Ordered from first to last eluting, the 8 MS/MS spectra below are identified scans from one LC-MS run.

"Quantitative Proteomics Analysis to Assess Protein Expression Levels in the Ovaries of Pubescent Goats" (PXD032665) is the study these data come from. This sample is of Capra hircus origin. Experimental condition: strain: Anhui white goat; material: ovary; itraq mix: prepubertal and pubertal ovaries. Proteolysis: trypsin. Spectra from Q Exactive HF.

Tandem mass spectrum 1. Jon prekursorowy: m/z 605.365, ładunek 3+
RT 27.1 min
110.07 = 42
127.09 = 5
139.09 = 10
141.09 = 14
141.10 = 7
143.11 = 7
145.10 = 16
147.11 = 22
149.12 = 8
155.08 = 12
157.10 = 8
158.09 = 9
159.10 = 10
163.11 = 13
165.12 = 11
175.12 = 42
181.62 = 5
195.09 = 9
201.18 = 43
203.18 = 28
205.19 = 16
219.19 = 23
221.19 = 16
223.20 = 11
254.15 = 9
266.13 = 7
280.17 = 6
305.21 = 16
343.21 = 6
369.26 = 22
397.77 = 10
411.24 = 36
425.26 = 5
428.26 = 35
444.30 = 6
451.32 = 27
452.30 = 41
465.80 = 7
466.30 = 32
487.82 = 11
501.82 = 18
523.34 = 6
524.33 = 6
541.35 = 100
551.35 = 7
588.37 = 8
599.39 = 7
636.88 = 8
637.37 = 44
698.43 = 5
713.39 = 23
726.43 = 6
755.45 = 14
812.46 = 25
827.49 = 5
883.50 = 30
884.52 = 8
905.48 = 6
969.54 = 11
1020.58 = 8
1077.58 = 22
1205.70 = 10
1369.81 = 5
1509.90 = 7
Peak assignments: y5 at 541.35 | b7^2 at 637.37 | y1 at 175.12 | imm. H at 110.07 | y4-NH3 at 411.24 | y4 at 428.26 | b3^2 at 466.30 | y9 at 883.50 | y8 at 812.46 | y7 at 713.39 | b1^2 at 369.26 | y11 at 1077.58 | b4^2 at 501.82 | internal PG at 155.08 | b2^2 at 397.77 | internal GH at 195.09 | y1-NH3 at 158.09 | internal VG at 157.10 | y10 at 1020.58 | b5^2 at 551.35 | y5-NH3 at 524.33 | internal PG-CO at 127.09 | b8-NH3 at 1369.81
Putative peptide: (itraq8)-K(itraq8)GHAVGDIPGVR - 0.99
Calculated monoisotopic mass: 1813.0784 Da
Explained intensity: 52%
Residues the ladder does not order: G6-D7, P9-V11

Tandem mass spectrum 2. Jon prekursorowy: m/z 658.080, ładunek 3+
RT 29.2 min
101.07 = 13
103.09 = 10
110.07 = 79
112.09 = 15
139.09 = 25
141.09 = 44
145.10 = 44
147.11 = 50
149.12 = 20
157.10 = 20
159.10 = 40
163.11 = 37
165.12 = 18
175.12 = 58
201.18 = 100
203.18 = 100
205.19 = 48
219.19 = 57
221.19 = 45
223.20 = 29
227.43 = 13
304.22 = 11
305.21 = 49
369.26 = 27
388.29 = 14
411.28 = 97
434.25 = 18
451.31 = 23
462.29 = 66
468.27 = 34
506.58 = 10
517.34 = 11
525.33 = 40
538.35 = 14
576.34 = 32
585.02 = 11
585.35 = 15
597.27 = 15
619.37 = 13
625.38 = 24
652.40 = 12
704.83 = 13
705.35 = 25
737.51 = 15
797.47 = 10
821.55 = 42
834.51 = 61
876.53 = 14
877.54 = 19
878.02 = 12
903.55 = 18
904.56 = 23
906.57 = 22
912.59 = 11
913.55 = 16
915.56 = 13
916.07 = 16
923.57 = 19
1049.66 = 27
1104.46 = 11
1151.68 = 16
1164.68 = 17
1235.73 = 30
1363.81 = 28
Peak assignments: y4^2 at 411.28 | b3^2 at 462.29 | y1 at 175.12 | y4 at 821.55 | y6^2 at 525.33 | b5^2 at 576.34 | y8 at 1235.73 | y6 at 1049.66 | b1^2 at 369.26 | b3-NH3 at 906.57 | b3 at 923.57 | y7 at 1164.68 | b5 at 1151.68 | b1 at 737.51 | imm. R-NH3 at 112.09 | precursor-NH3^3 at 652.40
Putative peptide: (itraq8)-K(itraq8)ADIDLTK(itraq8)R - 0.99
Calculated monoisotopic mass: 1971.2245 Da
Explained intensity: 28%
Residues the ladder does not order: I4-D5, L6-K8

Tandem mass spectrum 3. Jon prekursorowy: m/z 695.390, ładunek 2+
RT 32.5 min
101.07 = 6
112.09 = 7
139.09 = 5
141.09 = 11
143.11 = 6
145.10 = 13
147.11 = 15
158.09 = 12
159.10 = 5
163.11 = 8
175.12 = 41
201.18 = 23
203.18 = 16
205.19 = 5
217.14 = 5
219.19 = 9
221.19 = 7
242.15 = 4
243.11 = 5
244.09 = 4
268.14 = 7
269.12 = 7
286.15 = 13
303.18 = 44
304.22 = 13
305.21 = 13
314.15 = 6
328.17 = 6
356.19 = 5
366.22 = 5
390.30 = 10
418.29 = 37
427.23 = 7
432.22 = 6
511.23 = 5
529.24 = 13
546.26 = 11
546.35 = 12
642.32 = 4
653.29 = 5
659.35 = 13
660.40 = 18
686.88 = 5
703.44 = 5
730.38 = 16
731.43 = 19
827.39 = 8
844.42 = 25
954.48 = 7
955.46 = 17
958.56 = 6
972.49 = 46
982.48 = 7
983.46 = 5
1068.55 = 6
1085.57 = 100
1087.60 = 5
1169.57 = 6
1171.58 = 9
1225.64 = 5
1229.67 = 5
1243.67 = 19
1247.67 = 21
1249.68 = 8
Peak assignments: y8 at 972.49 | y2 at 303.18 | y1 at 175.12 | b1 at 418.29 | y7 at 844.42 | b4 at 731.43 | b3 at 660.40 | y8-NH3 at 955.46 | y6 at 730.38 | y2-NH3 at 286.15 | y5 at 659.35 | y4-NH3 at 529.24 | b2 at 546.35 | y1-NH3 at 158.09 | y4 at 546.26 | a1 at 390.30 | y7-NH3 at 827.39 | y8-H2O at 954.48 | imm. R-NH3 at 112.09 | internal QNAL at 427.23 | internal QNA at 314.15 | imm. Q at 101.07 | b6 at 958.56 | y3 at 432.22 | internal QN at 243.11 | a4 at 703.44 | b7 at 1087.60 | precursor-NH3^2 at 686.88 | internal NE at 244.09 | y5-NH3 at 642.32
Putative peptide: (itraq8)-LQNALNEQR - 0.99
Calculated monoisotopic mass: 1388.7679 Da
Explained intensity: 52%
Residues the ladder does not order: none

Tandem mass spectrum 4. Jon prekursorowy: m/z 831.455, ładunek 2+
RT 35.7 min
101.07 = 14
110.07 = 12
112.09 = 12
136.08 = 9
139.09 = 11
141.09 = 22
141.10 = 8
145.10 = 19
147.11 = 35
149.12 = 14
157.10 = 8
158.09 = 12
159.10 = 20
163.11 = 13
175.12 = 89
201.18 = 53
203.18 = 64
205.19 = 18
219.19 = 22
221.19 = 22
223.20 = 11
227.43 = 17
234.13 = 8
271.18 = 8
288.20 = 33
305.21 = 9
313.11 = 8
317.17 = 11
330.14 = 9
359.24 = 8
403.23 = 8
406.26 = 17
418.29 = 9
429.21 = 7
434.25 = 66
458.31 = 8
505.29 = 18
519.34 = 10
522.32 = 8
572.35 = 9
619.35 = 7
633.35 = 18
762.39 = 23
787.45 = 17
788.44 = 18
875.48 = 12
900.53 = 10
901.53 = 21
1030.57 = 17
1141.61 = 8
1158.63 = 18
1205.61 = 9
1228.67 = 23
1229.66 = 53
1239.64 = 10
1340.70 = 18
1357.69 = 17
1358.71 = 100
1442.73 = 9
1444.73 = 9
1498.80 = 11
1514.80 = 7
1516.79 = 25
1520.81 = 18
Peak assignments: y1 at 175.12 | b1 at 434.25 | y2 at 288.20 | y11 at 1228.67 | b4 at 762.39 | b2 at 505.29 | b3 at 633.35 | a1 at 406.26 | b10-NH3 at 1357.69 | y7 at 787.45 | imm. Q at 101.07 | y1-NH3 at 158.09 | imm. R-NH3 at 112.09 | b5 at 875.48 | y8 at 900.53 | y5 at 572.35 | internal SQN at 330.14 | y3 at 359.24 | y2-NH3 at 271.18 | y4 at 458.31 | internal SQNV at 429.21
Putative peptide: (itraq8)-EAQELSQNVAIR - 0.99
Calculated monoisotopic mass: 1660.9051 Da
Explained intensity: 35%
Organism: Capra hircus
Residues the ladder does not order: S6-Q7

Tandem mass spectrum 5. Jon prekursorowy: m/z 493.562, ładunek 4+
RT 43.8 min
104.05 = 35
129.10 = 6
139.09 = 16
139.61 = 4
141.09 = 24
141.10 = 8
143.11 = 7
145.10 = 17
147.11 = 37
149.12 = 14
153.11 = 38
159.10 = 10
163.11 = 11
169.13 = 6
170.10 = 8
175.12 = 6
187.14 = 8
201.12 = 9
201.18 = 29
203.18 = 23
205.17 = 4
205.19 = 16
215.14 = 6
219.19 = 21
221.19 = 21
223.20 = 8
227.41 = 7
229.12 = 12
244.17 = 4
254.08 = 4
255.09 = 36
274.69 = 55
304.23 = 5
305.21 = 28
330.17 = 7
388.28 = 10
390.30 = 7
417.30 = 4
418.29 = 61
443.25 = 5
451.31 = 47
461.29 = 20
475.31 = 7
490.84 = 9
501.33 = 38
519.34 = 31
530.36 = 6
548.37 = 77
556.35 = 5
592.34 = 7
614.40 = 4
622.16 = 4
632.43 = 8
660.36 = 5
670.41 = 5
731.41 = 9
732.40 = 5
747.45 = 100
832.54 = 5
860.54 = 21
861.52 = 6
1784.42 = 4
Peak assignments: b4 at 747.45 | y2 at 548.37 | b1 at 418.29 | y2^2 at 274.69 | y1 at 451.31 | b2-H2O at 501.33 | imm. M at 104.05 | b2 at 519.34 | tag ion at 305.21 | b5 at 860.54 | internal LD at 229.12 | y3^2 at 490.84 | b3 at 632.43 | a1 at 390.30 | a5 at 832.54 | y4^2 at 556.35 | internal TLDL at 443.25 | y6^2 at 670.41 | b3-H2O at 614.40
Putative peptide: (itraq8)-LTLDLMK(itraq8)PK(itraq8) - 0.99
Calculated monoisotopic mass: 1970.2366 Da
Explained intensity: 52%
Residues the ladder does not order: none

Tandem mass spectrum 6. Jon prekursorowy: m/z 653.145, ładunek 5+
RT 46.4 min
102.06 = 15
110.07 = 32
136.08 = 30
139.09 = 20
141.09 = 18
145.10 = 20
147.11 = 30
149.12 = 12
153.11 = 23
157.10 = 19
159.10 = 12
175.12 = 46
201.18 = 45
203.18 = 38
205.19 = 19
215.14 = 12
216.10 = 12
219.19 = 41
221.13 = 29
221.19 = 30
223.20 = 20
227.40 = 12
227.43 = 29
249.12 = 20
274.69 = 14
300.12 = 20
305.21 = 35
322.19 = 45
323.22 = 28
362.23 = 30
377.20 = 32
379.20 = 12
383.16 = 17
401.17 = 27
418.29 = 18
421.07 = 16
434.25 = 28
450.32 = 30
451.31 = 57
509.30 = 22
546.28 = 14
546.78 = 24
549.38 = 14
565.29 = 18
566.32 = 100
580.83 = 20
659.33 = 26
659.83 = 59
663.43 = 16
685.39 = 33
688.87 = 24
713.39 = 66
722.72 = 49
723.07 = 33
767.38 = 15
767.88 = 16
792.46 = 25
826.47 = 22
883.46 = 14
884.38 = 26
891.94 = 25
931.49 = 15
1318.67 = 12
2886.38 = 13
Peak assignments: b10^3 at 722.72 | y1 at 175.12 | y2 at 322.19 | imm. Y at 136.08 | b1 at 434.25 | y8 at 884.38 | b6^2 at 688.87 | b4^2 at 580.83 | b2 at 565.29 | imm. E at 102.06
Putative peptide: (itraq8)-EMYK(itraq8)TDLEK(itraq8)DIVSDTSGDFR - 0.90
Calculated monoisotopic mass: 3260.7003 Da
Explained intensity: 18%
Residues the ladder does not order: Y3-K4, T5-D6, L7-D10, I11-V12, S13-D18

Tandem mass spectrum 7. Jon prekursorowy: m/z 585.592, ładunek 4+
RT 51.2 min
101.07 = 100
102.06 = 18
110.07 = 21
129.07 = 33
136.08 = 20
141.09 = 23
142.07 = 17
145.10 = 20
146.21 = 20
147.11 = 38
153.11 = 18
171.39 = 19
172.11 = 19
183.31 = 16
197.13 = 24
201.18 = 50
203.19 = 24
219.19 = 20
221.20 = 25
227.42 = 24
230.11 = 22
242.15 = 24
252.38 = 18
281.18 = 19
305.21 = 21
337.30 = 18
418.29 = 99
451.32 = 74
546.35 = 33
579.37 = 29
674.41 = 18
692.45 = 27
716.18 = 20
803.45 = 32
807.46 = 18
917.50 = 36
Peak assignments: imm. Q at 101.07 | b1 at 418.29 | y1 at 451.32 | b5 at 917.50 | b2 at 546.35 | b4 at 803.45 | y2 at 579.37 | y3 at 692.45 | imm. E at 102.06 | b3 at 674.41
Putative peptide: (itraq8)-LQQENLQIFTQLQK(itraq8) - 0.99
Calculated monoisotopic mass: 2338.3470 Da
Explained intensity: 44%
Residues the ladder does not order: L6-Q11

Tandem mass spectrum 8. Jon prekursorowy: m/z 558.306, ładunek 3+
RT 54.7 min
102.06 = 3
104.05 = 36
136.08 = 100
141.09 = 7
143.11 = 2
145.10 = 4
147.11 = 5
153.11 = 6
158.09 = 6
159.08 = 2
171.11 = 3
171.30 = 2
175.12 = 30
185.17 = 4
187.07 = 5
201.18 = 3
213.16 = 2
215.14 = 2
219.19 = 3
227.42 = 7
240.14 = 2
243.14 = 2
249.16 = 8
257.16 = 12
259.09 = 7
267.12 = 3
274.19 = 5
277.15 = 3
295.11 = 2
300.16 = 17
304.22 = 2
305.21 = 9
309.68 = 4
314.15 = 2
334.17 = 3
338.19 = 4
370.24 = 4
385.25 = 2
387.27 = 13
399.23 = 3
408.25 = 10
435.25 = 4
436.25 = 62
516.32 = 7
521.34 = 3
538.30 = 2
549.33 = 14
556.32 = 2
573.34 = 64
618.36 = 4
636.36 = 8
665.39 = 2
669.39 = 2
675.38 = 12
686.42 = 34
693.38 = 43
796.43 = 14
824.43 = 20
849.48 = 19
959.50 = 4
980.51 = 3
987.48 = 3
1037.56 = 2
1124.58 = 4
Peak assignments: imm. Y at 136.08 | y5 at 573.34 | b1 at 436.25 | b4 at 693.38 | imm. M at 104.05 | y6 at 686.42 | y1 at 175.12 | b5 at 824.43 | y7 at 849.48 | internal LGE at 300.16 | b2 at 549.33 | a5 at 796.43 | y3 at 387.27 | b4-H2O at 675.38 | y2-NH3 at 257.16 | a1 at 408.25 | internal YL-CO at 249.16 | b3 at 636.36 | y4 at 516.32 | y1-NH3 at 158.09 | y2 at 274.19 | internal GE at 187.07 | y10 at 1124.58 | a6 at 959.50 | b3-H2O at 618.36 | y3-NH3 at 370.24 | internal IV-CO at 185.17 | a2 at 521.34 | b6 at 987.48 | imm. E at 102.06 | y8 at 980.51 | internal YL at 277.15 | internal LG at 171.11 | internal MY-CO at 267.12 | internal YLG at 334.17 | internal GEIV at 399.23 | internal GE-CO at 159.08 | y9 at 1037.56 | y6-NH3 at 669.39 | internal MY at 295.11 | a4 at 665.39 | internal EI at 243.14 | internal EI-CO at 215.14 | internal IV at 213.16 | y5-NH3 at 556.32
Putative peptide: (itraq8)-MISGMYLGEIVR - 0.99
Calculated monoisotopic mass: 1671.8995 Da
Explained intensity: 89%
Residues the ladder does not order: none